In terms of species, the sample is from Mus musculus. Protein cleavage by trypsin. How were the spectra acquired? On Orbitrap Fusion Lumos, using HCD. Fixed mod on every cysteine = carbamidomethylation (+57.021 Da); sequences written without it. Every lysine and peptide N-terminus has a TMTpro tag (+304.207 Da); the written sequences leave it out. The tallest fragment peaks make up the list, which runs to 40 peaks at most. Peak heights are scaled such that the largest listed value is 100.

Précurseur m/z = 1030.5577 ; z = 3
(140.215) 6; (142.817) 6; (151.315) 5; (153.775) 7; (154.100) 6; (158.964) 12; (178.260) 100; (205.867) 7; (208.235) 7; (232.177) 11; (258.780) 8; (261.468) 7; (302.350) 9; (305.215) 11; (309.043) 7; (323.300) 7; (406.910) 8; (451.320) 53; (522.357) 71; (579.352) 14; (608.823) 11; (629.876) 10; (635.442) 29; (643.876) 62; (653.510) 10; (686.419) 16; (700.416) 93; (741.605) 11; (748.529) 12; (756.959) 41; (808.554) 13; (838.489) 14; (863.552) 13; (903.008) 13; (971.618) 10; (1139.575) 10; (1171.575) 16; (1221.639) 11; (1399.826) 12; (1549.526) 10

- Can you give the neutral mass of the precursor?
  (m/z − 1.00728) × 3 = 3088.651 Da.

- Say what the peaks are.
  451.320 [y1 +K]; 522.357 [y2 +A]; 635.442 [y3 +I]; 748.529 [y4 +L]; 863.552 [y5 +D]; 808.554 [b2 +AK]; 971.618 [b3 +Y]; 579.352 [b4++ +W]; 643.876 [b5++ +E]; 1399.826 [b6 +L]; 700.416 [b6++]; 756.959 [b7++ +I]; 838.489 [b8++ +Y]; 903.008 [b9++ +E]; 1171.575 [b13++]; 305.215 [cleaved tag]

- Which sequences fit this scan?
  AKYWELIYEDCM[+15.9949]DLIAK 99%

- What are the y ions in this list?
  y1, y2, y3, y4 and y5.